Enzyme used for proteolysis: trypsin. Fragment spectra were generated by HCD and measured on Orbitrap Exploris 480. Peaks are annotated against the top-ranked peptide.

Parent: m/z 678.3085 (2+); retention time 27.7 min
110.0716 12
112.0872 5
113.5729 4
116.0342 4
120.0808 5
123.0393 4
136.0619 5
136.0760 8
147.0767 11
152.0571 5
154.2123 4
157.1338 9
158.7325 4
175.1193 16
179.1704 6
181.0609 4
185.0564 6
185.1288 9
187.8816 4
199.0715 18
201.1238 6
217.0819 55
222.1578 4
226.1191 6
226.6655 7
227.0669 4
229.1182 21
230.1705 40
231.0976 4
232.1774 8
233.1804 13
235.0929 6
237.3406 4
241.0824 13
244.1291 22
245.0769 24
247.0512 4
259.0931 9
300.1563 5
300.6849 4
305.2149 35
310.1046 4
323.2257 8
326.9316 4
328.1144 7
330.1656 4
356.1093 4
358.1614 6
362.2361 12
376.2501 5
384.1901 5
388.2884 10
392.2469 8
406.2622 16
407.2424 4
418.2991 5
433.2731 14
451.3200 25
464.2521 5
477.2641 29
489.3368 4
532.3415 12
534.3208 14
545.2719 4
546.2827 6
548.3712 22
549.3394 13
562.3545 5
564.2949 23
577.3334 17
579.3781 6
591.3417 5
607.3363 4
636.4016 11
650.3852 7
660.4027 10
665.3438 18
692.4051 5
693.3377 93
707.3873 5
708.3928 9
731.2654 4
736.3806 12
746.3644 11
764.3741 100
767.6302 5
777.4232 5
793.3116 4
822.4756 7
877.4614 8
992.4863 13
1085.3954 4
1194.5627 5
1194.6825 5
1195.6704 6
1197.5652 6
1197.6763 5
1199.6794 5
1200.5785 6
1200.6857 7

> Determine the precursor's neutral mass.
The calculation (m/z − 1.00728) × 2 returns 1354.602 Da.

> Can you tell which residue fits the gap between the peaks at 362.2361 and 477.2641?
The match is aspartate (D): gap 115.0280, residue mass 115.0269.

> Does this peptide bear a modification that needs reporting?
Modified: yes (a TMTpro tag on the N-terminus).

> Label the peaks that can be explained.
235.0929: y_2, 362.2361: b_1, 477.2641: b_2, 564.2949: b_3, 693.3377: b_4, 764.3741: b_5, 877.4614: b_6, 992.4863: b_7, 217.0819: y_2-H2O, 546.2827: b_3-H2O, 746.3644: b_5-H2O, 665.3438: a_4, 736.3806: a_5, 300.1563: internal-ALD, 358.1614: internal-LDE, 305.2149: cleaved tag

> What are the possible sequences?
[TMTpro]-GDSEALDEES - confident, 99%

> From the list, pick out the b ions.
b1, b2, b3, b4, b5, b6 and b7.

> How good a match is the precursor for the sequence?
Compared with the calculated m/z (678.3103), the error amounts to -2.7 ppm.

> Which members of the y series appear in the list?
y2.